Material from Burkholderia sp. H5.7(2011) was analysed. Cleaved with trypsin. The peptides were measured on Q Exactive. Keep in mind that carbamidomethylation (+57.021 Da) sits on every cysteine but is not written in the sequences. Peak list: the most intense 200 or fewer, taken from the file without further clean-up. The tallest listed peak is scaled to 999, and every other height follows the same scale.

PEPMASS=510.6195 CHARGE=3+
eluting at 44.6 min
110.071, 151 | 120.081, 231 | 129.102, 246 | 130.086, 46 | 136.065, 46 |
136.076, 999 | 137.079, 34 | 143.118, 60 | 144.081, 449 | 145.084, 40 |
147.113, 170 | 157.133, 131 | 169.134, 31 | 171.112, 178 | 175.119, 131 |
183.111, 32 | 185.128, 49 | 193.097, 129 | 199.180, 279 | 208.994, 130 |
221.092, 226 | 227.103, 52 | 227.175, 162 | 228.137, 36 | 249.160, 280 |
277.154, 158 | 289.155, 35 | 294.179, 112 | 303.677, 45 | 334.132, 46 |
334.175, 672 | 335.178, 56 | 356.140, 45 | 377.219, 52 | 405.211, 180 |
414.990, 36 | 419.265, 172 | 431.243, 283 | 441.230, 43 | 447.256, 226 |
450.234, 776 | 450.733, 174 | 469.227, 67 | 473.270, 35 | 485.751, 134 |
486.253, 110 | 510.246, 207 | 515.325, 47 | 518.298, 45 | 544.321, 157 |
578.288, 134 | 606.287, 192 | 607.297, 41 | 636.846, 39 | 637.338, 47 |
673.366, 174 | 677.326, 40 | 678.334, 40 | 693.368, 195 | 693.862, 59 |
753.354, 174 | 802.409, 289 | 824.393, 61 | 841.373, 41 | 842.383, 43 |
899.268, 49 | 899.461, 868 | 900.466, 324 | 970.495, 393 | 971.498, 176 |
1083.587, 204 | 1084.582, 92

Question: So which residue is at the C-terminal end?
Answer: Lysine, symbol K.

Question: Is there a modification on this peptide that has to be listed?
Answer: Modifications to report: none.

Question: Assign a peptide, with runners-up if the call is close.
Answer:
#1 IGYIIAPEELHFK	0.99

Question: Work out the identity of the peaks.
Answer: 110.071 (imm H), 120.081 (imm F), 129.102 (y1-H2O), 130.086 (y1-NH3), 136.076 (imm Y), 137.079 (imm Y 13C), 143.118 (a2), 147.113 (y1), 157.133 (int. IA-CO), 171.112 (b2), 185.128 (int. IA), 193.097 (int. GY-CO), 199.180 (int. II-CO), 221.092 (int. GY), 227.103 (int. PE), 227.175 (int. II), 277.154 (y2-NH3), 294.179 (y2), 334.175 (b3), 335.178 (b3 13C), 419.265 (a4), 431.243 (y3), 441.230 (y7-H2O^2), 447.256 (b4), 450.234 (y7^2), 450.733 (y7^2 13C), 469.227 (int. PEEL), 485.751 (y8^2), 486.253 (y8^2 13C), 544.321 (y4), 606.287 (int. PEELH), 673.366 (y5), 753.354 (int. PEELHF), 802.409 (y6), 899.461 (y7), 900.466 (y7 13C), 970.495 (y8), 971.498 (y8 13C), 1083.587 (y9), 1084.582 (y9 13C)

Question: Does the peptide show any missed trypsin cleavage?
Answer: None present.

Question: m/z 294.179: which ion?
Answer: Assignment for m/z 294.179: y2, i.e. the last 2 residues (FK), charge 1+.

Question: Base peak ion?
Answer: m/z 136.076, ion imm Y, the immonium ion of tyrosine.

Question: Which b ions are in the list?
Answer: b2, b3 and b4.